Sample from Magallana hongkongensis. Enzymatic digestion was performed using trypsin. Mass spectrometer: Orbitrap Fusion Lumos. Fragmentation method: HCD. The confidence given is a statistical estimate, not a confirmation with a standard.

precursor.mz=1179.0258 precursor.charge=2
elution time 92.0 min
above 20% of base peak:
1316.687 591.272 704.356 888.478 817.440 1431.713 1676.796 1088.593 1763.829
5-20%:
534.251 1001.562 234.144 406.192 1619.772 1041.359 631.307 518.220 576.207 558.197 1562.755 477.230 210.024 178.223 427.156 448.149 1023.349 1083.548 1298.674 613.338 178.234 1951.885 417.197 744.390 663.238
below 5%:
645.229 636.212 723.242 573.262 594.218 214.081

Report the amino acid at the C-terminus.
K = lysine.

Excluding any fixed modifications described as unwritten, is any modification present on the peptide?
Yes - oxidation on M7 and deamidation on N24.

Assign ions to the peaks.
mz,ion
1316.69,y14
591.27,y7
704.36,y8
888.48,y10
817.44,y9
1431.71,y15
1676.80,y18
1088.59,y12
1763.83,y19
534.25,y6
1001.56,y11
234.14,y2
406.19,y4
1619.77,y17
1041.36,b12
576.21,b7-H2O
1562.76,y16
477.23,y5
1023.35,b12-H2O
1298.67,y14-H2O
613.34,internal-PMSLAL
663.24,b8-H2O
573.26,y7-H2O
594.22,b7

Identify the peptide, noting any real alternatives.
GSASSGM[Oxidation]SGGMDPMSLALLGGAGN[Deamidated]SK, probability 98%

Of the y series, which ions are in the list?
y2, y4, y5, y6, y7, y8, y9, y10, y11, y12, y14, y15, y16, y17, y18 and y19.

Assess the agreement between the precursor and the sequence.
Using the theoretical m/z of 1179.0245, one obtains an error of +1.1 ppm.

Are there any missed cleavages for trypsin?
Missed sites: 0.